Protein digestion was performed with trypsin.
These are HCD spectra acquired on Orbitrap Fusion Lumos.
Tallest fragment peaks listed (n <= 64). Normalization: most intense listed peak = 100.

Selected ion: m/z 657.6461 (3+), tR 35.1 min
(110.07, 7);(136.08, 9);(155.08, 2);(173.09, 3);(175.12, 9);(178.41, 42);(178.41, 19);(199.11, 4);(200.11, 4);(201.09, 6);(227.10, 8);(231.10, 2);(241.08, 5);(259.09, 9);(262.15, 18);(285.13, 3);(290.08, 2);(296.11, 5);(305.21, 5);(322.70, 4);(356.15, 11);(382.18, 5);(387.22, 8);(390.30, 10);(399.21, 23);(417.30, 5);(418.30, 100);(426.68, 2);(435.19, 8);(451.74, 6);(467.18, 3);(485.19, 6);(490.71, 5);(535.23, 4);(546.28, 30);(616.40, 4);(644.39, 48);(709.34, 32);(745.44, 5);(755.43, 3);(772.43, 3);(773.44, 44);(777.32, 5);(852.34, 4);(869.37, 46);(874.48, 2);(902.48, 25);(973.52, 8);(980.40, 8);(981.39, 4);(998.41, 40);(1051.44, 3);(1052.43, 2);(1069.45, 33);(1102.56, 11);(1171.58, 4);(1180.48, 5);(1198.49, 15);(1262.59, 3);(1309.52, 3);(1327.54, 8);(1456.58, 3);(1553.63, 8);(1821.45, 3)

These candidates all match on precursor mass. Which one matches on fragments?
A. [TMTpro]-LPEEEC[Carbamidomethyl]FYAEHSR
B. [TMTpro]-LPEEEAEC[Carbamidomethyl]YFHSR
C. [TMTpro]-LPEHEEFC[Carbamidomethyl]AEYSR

Select B ([TMTpro]-LPEEEAEC[Carbamidomethyl]YFHSR). b and y ions that find a matching peak: 15 for A, 23 for B and 9 for C.

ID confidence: secure, 99%
Peak identities: 110.07 (imm. H); 136.08 (imm. Y); 173.09 (internal EA-CO); 175.12 (y1); 199.11 (internal PE-CO); 200.11 (y3(2+)); 201.09 (internal EA); 227.10 (internal PE); 231.10 (internal EE-CO); 241.08 (internal EE-H2O); 259.09 (internal EE); 262.15 (y2); 285.13 (internal FH); 290.08 (internal EC[Carbamidomethyl]); 305.21 (whole tag); 356.15 (internal PEE); 382.18 (y3-NH3); 390.30 (a1); 399.21 (y3); 418.30 (b1); 426.68 (y6-NH3(2+)); 435.19 (y6(2+)); 485.19 (internal PEEE); 490.71 (y7-H2O(2+)); 535.23 (y8(2+)); 546.28 (y4); 616.40 (a3); 644.39 (b3); 709.34 (y5); 745.44 (a4); 755.43 (b4-H2O); 773.44 (b4); 777.32 (y12(2+)); 852.34 (y6-NH3); 869.37 (y6); 874.48 (a5); 902.48 (b5); 973.52 (b6); 980.40 (y7-H2O); 981.39 (y7-NH3); 998.41 (y7); 1051.44 (y8-H2O); 1052.43 (y8-NH3); 1069.45 (y8); 1102.56 (b7); 1180.48 (y9-H2O); 1198.49 (y9); 1262.59 (b8); 1309.52 (y10-H2O); 1327.54 (y10); 1456.58 (y11); 1553.63 (y12)